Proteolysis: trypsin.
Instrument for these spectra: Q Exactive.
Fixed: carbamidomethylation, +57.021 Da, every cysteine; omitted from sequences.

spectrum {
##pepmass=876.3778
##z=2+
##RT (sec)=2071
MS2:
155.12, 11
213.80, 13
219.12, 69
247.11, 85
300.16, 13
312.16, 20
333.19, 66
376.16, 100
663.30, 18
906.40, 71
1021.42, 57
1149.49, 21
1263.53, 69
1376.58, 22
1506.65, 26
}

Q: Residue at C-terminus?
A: R, that is, arginine.

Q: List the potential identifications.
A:
* M[+15.9949]VELNQDGGEGSADTGR	firm

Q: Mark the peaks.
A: 376.16 [b3]; 247.11 [b2]; 906.40 [y10]; 1263.53 [y13]; 219.12 [a2]; 333.19 [y3]; 1021.42 [y11]; 1149.49 [y12]; 312.16 [b3-CH4SO]; 663.30 [y7]